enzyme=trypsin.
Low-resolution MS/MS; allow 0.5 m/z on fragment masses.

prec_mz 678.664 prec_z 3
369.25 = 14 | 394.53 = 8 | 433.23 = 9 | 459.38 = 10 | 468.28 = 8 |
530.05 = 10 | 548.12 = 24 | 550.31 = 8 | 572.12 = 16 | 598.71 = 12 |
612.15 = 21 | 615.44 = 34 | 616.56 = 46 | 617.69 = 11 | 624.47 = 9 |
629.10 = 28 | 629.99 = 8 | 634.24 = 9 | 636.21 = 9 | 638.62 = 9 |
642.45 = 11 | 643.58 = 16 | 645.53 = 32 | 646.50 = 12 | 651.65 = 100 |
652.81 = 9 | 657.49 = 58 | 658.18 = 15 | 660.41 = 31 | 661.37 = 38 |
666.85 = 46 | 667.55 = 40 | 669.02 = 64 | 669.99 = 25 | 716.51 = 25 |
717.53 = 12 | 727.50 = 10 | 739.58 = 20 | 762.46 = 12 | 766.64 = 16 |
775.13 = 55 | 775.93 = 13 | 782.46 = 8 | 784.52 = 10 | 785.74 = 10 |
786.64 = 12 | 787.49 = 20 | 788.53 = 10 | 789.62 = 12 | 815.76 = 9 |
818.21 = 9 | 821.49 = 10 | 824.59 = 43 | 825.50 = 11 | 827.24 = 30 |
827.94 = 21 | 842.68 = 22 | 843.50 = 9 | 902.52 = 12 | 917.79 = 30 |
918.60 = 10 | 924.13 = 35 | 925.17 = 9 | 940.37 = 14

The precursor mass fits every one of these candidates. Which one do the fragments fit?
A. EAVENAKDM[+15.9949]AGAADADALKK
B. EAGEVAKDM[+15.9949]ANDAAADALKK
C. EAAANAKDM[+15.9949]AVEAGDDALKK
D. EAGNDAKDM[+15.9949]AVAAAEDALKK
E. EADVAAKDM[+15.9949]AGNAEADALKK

Answer: B

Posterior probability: 0.99
Fragment annotation:
mz,ion
369.25,b4-H2O
459.38,y4
468.28,b5-H2O
550.31,y16³⁺
615.44,b12-H2O²⁺
624.47,b12²⁺
645.53,y6
646.50,y6 iso1
716.51,y7
717.53,y7 iso1
739.58,y14²⁺
775.13,y15²⁺
782.46,b8-H2O
787.49,y8
824.59,y16²⁺
902.52,y9
917.79,y18²⁺